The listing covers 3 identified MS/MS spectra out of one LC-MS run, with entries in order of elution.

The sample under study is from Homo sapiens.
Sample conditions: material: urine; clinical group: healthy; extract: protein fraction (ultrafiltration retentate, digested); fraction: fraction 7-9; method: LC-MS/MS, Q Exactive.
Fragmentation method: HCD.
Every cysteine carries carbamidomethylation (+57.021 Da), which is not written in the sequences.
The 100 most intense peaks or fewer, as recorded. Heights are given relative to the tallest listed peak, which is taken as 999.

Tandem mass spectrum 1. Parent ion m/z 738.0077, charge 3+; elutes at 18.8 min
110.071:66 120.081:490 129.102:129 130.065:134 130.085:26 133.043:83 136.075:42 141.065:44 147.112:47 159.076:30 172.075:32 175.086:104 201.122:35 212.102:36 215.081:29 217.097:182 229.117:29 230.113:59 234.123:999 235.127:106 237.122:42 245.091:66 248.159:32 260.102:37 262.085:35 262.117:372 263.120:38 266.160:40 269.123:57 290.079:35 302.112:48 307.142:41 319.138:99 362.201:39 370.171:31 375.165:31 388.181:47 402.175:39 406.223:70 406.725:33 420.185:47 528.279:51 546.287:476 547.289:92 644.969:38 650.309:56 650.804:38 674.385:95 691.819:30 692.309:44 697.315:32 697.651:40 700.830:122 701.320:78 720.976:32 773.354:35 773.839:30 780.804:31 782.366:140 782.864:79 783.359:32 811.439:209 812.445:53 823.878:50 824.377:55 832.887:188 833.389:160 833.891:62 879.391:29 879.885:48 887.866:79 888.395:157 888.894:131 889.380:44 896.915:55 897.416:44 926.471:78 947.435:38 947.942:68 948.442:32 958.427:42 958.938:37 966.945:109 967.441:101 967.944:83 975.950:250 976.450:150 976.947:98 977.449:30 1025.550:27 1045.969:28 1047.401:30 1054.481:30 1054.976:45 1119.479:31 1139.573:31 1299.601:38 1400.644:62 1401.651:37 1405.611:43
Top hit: NFGTQTYTCNVDHKPSNTK - confident
Precursor neutral mass: 2211.001 Da
Peak annotations:
* 147.11 = y1+
* 248.16 = y2+
* 362.20 = y3+
* 546.29 = y5+
* 674.39 = y6+
* 811.44 = y7+
* 406.22 = y7++
* 926.47 = y8+
* 1139.57 = y10+
* 1299.60 = y11+
* 650.31 = y11++
* 1400.64 = y12+
* 700.83 = y12++
* 782.37 = y13++
* 832.89 = y14++
* 896.92 = y15++
* 947.44 = y16++
* 975.95 = y17++
* 262.12 = b2+
* 319.14 = b3+
* 420.19 = b4+
* 129.10 = y1-H2O+
* 130.09 = y1-NH3+
* 528.28 = y5-H2O+
* 691.82 = y12-H2O++
* 692.31 = y12-NH3++
* 773.35 = y13-H2O++
* 773.84 = y13-NH3++
* 823.88 = y14-H2O++
* 824.38 = y14-NH3++
* 888.40 = y15-NH3++
* 966.95 = y17-H2O++
* 245.09 = b2-NH3+
* 302.11 = b3-NH3+
* 402.18 = b4-H2O+
* 234.12 = a2+
* 141.07 = internal GT-H2O
* 159.08 = internal GT
* 212.10 = internal TQ-H2O
* 230.11 = internal TQ
* 262.09 = internal TC
* 266.16 = internal HK
* 388.18 = internal GTQT
* 110.07 = immonium H
* 120.08 = immonium F
* 133.04 = immonium C(cam)
* 136.08 = immonium Y
* 235.13 = a2+ isotope
* 263.12 = b2+ isotope
* 406.73 = y7++ isotope
* 547.29 = y5+ isotope
* 782.86 = y13++ isotope
* 783.36 = y13++ 2nd isotope
* 812.45 = y7+ isotope
* 833.39 = y14++ isotope
* 833.89 = y14++ 2nd isotope
* 888.89 = y15-NH3++ isotope
* 897.42 = y15++ isotope
* 947.94 = y16++ isotope
* 948.44 = y16++ 2nd isotope
* 967.44 = y17-H2O++ isotope
* 967.94 = y17-H2O++ 2nd isotope
* 976.45 = y17++ isotope
* 976.95 = y17++ 2nd isotope
* 977.45 = y17++ 3rd isotope
* 1401.65 = y12+ isotope

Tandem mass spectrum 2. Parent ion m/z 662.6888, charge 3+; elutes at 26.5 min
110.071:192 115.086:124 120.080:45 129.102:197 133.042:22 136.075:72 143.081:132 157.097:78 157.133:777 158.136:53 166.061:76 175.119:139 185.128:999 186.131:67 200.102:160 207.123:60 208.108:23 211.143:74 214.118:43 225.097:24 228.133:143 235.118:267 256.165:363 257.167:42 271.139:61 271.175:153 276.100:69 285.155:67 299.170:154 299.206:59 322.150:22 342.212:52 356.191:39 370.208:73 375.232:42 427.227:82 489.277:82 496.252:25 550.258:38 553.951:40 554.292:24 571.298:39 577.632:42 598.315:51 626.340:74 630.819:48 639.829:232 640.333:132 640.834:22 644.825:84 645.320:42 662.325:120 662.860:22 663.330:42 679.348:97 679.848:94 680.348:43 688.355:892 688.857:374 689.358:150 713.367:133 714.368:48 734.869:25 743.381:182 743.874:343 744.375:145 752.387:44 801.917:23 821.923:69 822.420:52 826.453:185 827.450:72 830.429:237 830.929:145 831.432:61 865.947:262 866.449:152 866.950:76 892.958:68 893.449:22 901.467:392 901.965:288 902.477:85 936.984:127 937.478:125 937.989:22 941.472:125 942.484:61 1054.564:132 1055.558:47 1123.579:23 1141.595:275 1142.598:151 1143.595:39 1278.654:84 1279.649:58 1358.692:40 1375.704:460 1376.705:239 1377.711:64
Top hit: LAAAGVQPHSLDLSHNSLR - confident
Precursor neutral mass: 1985.045 Da
Peak annotations:
* 175.12 = y1+
* 375.23 = y3+
* 489.28 = y4+
* 626.34 = y5+
* 713.37 = y6+
* 826.45 = y7+
* 941.47 = y8+
* 1054.56 = y9+
* 1141.60 = y10+
* 571.30 = y10++
* 1278.65 = y11+
* 639.83 = y11++
* 1375.70 = y12+
* 688.36 = y12++
* 752.39 = y13++
* 801.92 = y14++
* 830.43 = y15++
* 865.95 = y16++
* 577.63 = y16+++
* 901.47 = y17++
* 936.98 = y18++
* 185.13 = b2+
* 256.17 = b3+
* 271.18 = y2-NH3+
* 1123.58 = y10-H2O+
* 630.82 = y11-H2O++
* 679.35 = y12-H2O++
* 743.38 = y13-H2O++
* 743.87 = y13-NH3++
* 821.92 = y15-NH3++
* 892.96 = y17-NH3++
* 157.13 = a2+
* 115.09 = internal AA-CO
* 129.10 = internal GV-CO
* 143.08 = internal AA
* 157.10 = internal GV
* 200.10 = internal AAG
* 207.12 = internal PH-CO
* 214.12 = internal AAA
* 225.10 = internal HS
* 228.13 = internal VQ
* 235.12 = internal PH
* 271.14 = internal AAAG
* 285.16 = internal GVQ
* 299.17 = internal AAGV
* 322.15 = internal PHS
* 356.19 = internal AGVQ
* 550.26 = internal PHSLD
* 110.07 = immonium H
* 158.14 = a2+ isotope
* 186.13 = b2+ isotope
* 257.17 = b3+ isotope
* 640.33 = y11++ isotope
* 640.83 = y11++ 2nd isotope
* 679.85 = y12-H2O++ isotope
* 680.35 = y12-H2O++ 2nd isotope
* 688.86 = y12++ isotope
* 689.36 = y12++ 2nd isotope
* 714.37 = y6+ isotope
* 744.38 = y13-NH3++ isotope
* 822.42 = y15-NH3++ isotope
* 827.45 = y7+ isotope
* 830.93 = y15++ isotope
* 831.43 = y15++ 2nd isotope
* 866.45 = y16++ isotope
* 866.95 = y16++ 2nd isotope
* 901.97 = y17++ isotope
* 1055.56 = y9+ isotope
* 1142.60 = y10+ isotope
* 1143.60 = y10+ 2nd isotope
* 1279.65 = y11+ isotope
* 1376.71 = y12+ isotope
* 1377.71 = y12+ 2nd isotope

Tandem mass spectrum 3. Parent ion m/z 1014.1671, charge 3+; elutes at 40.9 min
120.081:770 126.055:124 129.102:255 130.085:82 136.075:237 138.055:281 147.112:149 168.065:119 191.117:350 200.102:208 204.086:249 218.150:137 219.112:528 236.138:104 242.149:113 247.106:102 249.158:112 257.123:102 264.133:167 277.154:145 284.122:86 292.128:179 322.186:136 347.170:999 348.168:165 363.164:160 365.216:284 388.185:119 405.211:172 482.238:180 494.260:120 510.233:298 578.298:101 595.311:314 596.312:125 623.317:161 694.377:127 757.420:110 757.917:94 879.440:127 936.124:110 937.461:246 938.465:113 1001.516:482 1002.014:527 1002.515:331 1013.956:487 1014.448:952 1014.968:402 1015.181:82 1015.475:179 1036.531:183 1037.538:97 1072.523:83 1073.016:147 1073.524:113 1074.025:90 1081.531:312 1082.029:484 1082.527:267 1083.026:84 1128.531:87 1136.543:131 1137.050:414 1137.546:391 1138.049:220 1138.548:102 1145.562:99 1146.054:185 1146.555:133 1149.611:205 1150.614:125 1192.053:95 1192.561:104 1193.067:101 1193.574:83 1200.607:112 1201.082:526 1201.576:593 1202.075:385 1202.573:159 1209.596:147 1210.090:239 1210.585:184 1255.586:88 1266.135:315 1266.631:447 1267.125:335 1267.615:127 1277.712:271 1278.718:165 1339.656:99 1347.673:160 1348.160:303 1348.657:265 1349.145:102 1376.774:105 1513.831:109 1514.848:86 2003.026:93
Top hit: FAQYLQQCPFEDHVKLVNEVTEFAK - confident
Precursor neutral mass: 3039.479 Da
Peak annotations:
* 147.11 = y1+
* 218.15 = y2+
* 365.22 = y3+
* 494.26 = y4+
* 595.31 = y5+
* 694.38 = y6+
* 937.46 = y8+
* 1036.53 = y9+
* 1149.61 = y10+
* 1277.71 = y11+
* 1376.77 = y12+
* 1513.83 = y13+
* 757.42 = y13++
* 1001.52 = y17++
* 1081.53 = y18++
* 1145.56 = y19++
* 1209.60 = y20++
* 1266.14 = y21++
* 1347.67 = y22++
* 219.11 = b2+
* 347.17 = b3+
* 510.23 = b4+
* 623.32 = b5+
* 879.44 = b7+
* 129.10 = y1-H2O+
* 130.09 = y1-NH3+
* 1072.52 = y18-H2O++
* 1073.02 = y18-NH3++
* 1136.54 = y19-H2O++
* 1137.05 = y19-NH3++
* 1201.08 = y20-NH3++
* 191.12 = a2+
* 482.24 = a4+
* 200.10 = internal AQ
* 242.15 = internal LQ
* 249.16 = internal YL-CO
* 257.12 = internal QQ
* 264.13 = internal QY-CO
* 277.15 = internal YL
* 292.13 = internal QY
* 363.16 = internal AQY
* 405.21 = internal QYL
* 120.08 = immonium F
* 136.08 = immonium Y
* 596.31 = y5+ isotope
* 757.92 = y13++ isotope
* 938.47 = y8+ isotope
* 1002.01 = y17++ isotope
* 1002.52 = y17++ 2nd isotope
* 1037.54 = y9+ isotope
* 1073.52 = y18-NH3++ isotope
* 1074.03 = y18-NH3++ 2nd isotope
* 1082.03 = y18++ isotope
* 1082.53 = y18++ 2nd isotope
* 1083.03 = y18++ 3rd isotope
* 1137.55 = y19-NH3++ isotope
* 1138.05 = y19-NH3++ 2nd isotope
* 1138.55 = y19-NH3++ 3rd isotope
* 1146.05 = y19++ isotope
* 1146.56 = y19++ 2nd isotope
* 1150.61 = y10+ isotope
* 1201.58 = y20-NH3++ isotope
* 1202.08 = y20-NH3++ 2nd isotope
* 1202.57 = y20-NH3++ 3rd isotope
* 1210.09 = y20++ isotope
* 1210.59 = y20++ 2nd isotope
* 1266.63 = y21++ isotope
* 1267.13 = y21++ 2nd isotope
* 1278.72 = y11+ isotope